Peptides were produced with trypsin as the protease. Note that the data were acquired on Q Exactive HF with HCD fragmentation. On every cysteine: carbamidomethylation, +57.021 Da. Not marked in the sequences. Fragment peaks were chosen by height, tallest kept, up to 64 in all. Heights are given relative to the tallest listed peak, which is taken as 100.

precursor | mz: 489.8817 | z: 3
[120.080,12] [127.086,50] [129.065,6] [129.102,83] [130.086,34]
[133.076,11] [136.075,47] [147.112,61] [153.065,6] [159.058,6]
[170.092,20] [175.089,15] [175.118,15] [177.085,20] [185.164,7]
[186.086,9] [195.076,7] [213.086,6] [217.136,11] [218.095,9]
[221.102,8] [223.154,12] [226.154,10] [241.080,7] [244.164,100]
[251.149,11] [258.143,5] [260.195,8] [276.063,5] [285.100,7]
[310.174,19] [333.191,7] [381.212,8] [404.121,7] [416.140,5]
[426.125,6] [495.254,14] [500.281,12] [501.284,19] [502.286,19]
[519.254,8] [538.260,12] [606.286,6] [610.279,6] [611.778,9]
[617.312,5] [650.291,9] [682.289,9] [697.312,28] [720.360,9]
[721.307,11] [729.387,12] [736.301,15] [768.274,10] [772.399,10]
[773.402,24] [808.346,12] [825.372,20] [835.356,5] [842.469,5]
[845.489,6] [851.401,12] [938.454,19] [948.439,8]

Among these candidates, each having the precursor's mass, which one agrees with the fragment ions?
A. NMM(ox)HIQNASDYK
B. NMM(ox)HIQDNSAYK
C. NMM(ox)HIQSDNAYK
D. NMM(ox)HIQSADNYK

C

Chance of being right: 95%
Lower-ranked matches: NM(ox)MHIQSDNAYK (5%)
Assigned peaks (top candidate): y1-H2O at 129.102, y1 at 147.112, Y immonium at 136.075, y1-NH3 at 130.086, y6 at 697.312, y7 at 825.372, y2 at 310.174, y8 at 938.454, y4 at 495.254, y7-NH3 at 808.346, y9²⁺ at 538.260, a2 at 218.095, y10²⁺ at 611.778, y3 at 381.212, y5 at 610.279, internal MM(ox)H at 416.140